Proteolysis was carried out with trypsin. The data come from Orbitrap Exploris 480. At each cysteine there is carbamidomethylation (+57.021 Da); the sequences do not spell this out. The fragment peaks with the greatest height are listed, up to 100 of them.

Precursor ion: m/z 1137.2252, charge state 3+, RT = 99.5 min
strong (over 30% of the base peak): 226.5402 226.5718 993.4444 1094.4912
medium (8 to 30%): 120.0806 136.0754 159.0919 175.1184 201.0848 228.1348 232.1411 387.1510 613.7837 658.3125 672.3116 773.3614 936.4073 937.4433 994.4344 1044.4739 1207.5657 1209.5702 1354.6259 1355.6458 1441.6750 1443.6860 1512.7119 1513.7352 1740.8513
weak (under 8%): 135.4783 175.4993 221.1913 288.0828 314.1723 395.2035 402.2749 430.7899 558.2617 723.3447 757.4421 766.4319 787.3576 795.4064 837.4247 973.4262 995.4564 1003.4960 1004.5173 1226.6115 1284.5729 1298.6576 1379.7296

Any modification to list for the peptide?
No, there is none to report.

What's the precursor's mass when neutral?
3408.654 Da = 3 × (m/z − 1.00728).

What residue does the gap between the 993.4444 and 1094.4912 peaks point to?
A difference of 101.0468 is observed; it matches threonine (T), residue mass 101.0477.

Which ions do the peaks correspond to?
{"y_1 +R": 175.1184, "y_2 +G": 232.1411, "y_3 +Y": 395.2035, "y_4 +Y": 558.2617, "y_6 +TN": 773.3614, "y_7 +Y": 936.4073, "y_8 +G": 993.4444, "y_9 +T": 1094.4912, "y_10 +I": 1207.5657, "y_11 +F": 1354.6259, "y_12 +S": 1441.6750, "y_13 +A": 1512.7119, "b_4": 387.1510, "b_7 +ITA": 672.3116, "b_8 +D": 787.3576, "b_9 +W": 973.4262, "b_10 +A": 1044.4739, "int. IN": 228.1348, "int. DGD": 288.0828, "int. IAE": 314.1723, "imm(F)": 120.0806, "imm(Y)": 136.0754, "imm(W)": 159.0919}

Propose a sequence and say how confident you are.
VDGDITADWASIAEIINLASFITGYTNYYGR (confident)

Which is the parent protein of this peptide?
Alpha-galactosidase (FOMPIDRAFT_88957, S8EGN5, Fomitopsis schrenkii), residues 190 to 220.

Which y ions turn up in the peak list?
y1, y2, y3, y4, y6, y7, y8, y9, y10, y11, y12 and y13.

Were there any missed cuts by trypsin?
Missed sites: 0.